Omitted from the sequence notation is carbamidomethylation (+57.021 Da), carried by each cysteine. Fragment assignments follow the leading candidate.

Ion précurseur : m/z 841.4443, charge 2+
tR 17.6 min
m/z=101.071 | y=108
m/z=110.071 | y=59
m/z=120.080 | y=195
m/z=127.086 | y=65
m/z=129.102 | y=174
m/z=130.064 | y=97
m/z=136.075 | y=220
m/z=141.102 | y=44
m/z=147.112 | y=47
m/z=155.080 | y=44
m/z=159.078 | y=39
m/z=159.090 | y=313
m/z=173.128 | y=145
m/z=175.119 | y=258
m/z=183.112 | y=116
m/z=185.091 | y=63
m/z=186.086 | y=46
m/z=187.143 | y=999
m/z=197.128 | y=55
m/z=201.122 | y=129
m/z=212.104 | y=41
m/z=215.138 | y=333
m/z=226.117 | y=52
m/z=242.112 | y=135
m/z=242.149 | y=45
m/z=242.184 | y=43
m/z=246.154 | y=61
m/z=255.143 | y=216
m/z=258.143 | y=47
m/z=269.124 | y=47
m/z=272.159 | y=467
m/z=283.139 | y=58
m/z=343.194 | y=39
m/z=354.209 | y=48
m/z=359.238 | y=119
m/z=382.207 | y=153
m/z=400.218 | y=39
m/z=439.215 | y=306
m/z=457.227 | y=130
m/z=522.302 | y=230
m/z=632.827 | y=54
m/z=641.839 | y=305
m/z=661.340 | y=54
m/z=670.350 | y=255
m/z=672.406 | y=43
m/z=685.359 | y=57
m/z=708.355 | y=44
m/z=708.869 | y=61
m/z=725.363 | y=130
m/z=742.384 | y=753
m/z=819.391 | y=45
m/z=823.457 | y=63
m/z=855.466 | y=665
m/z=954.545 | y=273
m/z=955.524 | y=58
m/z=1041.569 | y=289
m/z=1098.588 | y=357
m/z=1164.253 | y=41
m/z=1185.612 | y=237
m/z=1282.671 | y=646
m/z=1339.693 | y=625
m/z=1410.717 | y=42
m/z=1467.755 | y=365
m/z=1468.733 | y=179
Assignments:
a2	187.143
y6	742.384
y7	855.466
y12	1282.671
y13	1339.693
b3	272.159
y15	1467.755
y10	1098.588
b2	215.138
y12++	641.839
y9	1041.569
y8	954.545
y1	175.119
y13++	670.350
y11	1185.612
y4	522.302
immonium Y	136.075
b5-H2O	382.207
GPS internal	242.112
y6-NH3	725.363
y3	359.238
GP-CO internal	127.086
PS internal	185.091
y2	246.154
GAGP internal	283.139
y5	685.359
b2-H2O	197.128
y12-H2O++	632.827
y13-H2O++	661.340
AGP internal	226.117
GAG internal	186.086
IGA internal	242.149
GP internal	155.080
y14	1410.717
b4	343.194
b5	400.218
Peptide: TIGAGPSGSVLGYYLAR
Match confidence: 90%
Monoisotopic mass: 1680.8835 Da
Error: -5.6 ppm
Matched intensity: 75%
Backbone bonds with an ion: 15 of 16
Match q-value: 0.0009
From protein: Conditioned medium factor receptor 1 (cmfB, Q9U641)
Peptide ends: one end was not made by the enzyme

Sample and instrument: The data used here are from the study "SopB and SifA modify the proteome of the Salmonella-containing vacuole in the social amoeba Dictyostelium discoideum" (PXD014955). The study covers Dictyostelium discoideum and Salmonella enterica subsp. enterica serovar Typhimurium str. 14028S. The sample: fraction: gel slice 5. Cleavage enzyme: trypsin. These are HCD spectra acquired on Q Exactive.